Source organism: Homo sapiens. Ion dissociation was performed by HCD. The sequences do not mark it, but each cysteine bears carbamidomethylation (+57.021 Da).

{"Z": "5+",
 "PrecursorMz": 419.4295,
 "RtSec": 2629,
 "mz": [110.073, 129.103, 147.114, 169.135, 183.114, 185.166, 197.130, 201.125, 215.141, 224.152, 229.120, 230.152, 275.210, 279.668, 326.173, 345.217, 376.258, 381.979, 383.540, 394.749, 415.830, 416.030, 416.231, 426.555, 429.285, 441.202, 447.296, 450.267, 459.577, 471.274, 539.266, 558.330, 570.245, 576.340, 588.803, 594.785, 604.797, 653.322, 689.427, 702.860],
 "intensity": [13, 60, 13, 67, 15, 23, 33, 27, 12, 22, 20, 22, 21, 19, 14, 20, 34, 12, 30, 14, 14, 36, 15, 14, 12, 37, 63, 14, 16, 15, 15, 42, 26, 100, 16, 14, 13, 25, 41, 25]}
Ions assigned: y_1 +K = 147.114 | y_2 +K = 275.210 | y_3 +T = 376.258 | y_4 +A = 447.296 | y_4^2+ = 224.152 | y_5 +E = 576.340 | y_6 +I = 689.427 | y_6^2+ = 345.217 | y_7^2+ +V = 394.749 | b_2 +PV = 197.130 | b_3 +E = 326.173 | b_4 +D = 441.202 | b_5 +E = 570.245 | b_9^2+ = 539.266 | b_10^2+ +V = 588.803 | b_11^2+ +E = 653.322 | b_12^2+ +V = 702.860 | y_1-H2O = 129.103 | y_4-H2O = 429.285 | y_5-H2O = 558.330 | y_5-H2O^2+ = 279.668 | y_8-H2O^2+ = 450.267 | a_2 = 169.135 | p-H2O^5+ = 415.830 | p-NH3^5+ = 416.030 | int VE-CO = 201.125 | int VE = 229.120 | int TK = 230.152 | imm(H) = 110.073 | p-NH3^5+ isotope = 416.231
Putative peptide: PVEDELHKEVEVIEATKK [confident]
Mods: none | Monoisotopic mass: 2092.1052 Da | Explained intensity: 84% | From protein: Tektin-2 (TEKT2, Q9UIF3) | Position in protein: 132-149 | Organism: Homo sapiens | Stretches of unproven order: P1-V2, L6-E9